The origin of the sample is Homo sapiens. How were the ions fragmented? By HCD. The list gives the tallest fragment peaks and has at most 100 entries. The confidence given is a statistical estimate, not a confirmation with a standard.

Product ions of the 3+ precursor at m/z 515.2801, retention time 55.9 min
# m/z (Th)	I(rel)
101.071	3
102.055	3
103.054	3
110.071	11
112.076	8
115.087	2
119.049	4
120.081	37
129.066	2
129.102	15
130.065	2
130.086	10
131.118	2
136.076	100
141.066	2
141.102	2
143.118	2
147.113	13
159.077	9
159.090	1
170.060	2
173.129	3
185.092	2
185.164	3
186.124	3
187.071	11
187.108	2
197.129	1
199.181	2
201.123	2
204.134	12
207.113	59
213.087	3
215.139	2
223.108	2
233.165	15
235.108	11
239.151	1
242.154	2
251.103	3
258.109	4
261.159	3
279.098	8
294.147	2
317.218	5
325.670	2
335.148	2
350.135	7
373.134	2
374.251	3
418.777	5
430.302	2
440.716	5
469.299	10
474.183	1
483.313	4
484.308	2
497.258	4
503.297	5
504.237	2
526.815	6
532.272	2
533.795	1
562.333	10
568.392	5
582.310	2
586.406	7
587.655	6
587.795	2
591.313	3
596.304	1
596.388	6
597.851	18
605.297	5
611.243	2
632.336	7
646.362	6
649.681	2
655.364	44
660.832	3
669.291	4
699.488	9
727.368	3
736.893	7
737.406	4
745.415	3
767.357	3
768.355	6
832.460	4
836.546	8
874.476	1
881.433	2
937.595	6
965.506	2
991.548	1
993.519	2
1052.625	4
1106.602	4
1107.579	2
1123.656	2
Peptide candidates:
#1 AYDAADTHLRILGK (confident)
Mods: none
Precursor mass error: +2.0 ppm
Share of listed intensity explained: 65%
Backbone bonds with an ion: 13 of 13
Protein: Guanidinoacetate N-methyltransferase (GAMT, Q14353)
Position in protein: 26-39
Organism: Homo sapiens
Observed mass: 1542.818 Da
Fragment matches:
| m/z | ion |
|---|---|
| 147.113 | y1 |
| 204.134 | y2 |
| 317.218 | y3 |
| 430.302 | y4 |
| 586.406 | y5 |
| 699.488 | y6 |
| 836.546 | y7 |
| 418.777 | y7^2 |
| 937.595 | y8 |
| 469.299 | y8^2 |
| 1052.625 | y9 |
| 526.815 | y9^2 |
| 1123.656 | y10 |
| 562.333 | y10^2 |
| 597.851 | y11^2 |
| 655.364 | y12^2 |
| 736.893 | y13^2 |
| 235.108 | b2 |
| 350.135 | b3 |
| 129.102 | y1-18 |
| 130.086 | y1-17 |
| 186.124 | y2-18 |
| 187.108 | y2-17 |
| 646.362 | y12-18^2 |
| 207.113 | a2 |
| 159.077 | int DA-28 |
| 187.071 | int DA |
| 251.103 | int YD-28 |
| 258.109 | int DAA |
| 279.098 | int YD |
| 373.134 | int DAAD |
| 110.071 | Imm-H |
| 136.076 | Imm-Y |